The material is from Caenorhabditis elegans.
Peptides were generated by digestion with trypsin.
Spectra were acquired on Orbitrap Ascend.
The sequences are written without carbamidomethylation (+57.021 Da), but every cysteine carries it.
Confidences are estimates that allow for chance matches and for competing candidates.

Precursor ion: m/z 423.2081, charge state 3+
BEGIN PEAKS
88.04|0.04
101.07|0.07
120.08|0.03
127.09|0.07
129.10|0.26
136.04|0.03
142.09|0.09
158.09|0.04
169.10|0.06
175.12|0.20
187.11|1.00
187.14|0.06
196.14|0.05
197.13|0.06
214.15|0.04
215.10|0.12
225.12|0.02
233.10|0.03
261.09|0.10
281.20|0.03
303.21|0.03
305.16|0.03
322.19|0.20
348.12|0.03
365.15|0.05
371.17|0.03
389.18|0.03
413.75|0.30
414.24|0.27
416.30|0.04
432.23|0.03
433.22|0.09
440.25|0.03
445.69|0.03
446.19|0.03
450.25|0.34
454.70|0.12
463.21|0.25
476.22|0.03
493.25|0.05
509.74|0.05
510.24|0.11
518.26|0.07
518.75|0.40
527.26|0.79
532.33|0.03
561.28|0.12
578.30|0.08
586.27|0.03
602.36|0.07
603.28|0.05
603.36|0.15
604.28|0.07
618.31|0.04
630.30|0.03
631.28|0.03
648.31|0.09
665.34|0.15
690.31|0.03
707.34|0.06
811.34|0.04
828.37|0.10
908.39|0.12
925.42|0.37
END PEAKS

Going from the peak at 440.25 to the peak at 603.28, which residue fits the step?
With a residue mass of 163.03, methionine (M) with dioxidation matches the gap of 163.03.

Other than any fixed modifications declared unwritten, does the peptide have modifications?
Yes, this peptide has dioxidation on M5.

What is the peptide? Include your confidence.
DVKPM(+31.99)SQQFR [strong]

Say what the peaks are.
{"y1": 175.12, "y2": 322.19, "y3": 450.25, "y4": 578.30, "y5": 665.34, "y6": 828.37, "y7": 925.42, "y7++": 463.21, "y8++": 527.26, "b2": 215.10, "b4": 440.25, "b5": 603.28, "b6": 690.31, "y1-NH3": 158.09, "y2-NH3": 305.16, "y3-H2O": 432.23, "y3-NH3": 433.22, "y4-NH3": 561.28, "y5-NH3": 648.31, "y6-NH3": 811.34, "y7-NH3": 908.39, "y7-NH3++": 454.70, "y8-H2O++": 518.26, "y8-NH3++": 518.75, "a1": 88.04, "a2": 187.11, "PM(+31.99)-CO internal": 233.10, "PM(+31.99) internal": 261.09, "PM(+31.99)S internal": 348.12, "KPM(+31.99) internal": 389.18, "KPM(+31.99)S internal": 476.22, "imm. Q": 101.07, "imm. F": 120.08}

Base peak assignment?
m/z: 187.11 | Ion: a2 | Description: the first 2 residues (DV), charge 1+, minus CO

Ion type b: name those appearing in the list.
b2, b4, b5 and b6.

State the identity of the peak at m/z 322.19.
That peak, m/z 322.19, is y2: the last 2 residues (FR), charge 1+.

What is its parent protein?
Zinc finger protein sdc-3 (sdc-3, P34706), residues 2009 to 2018.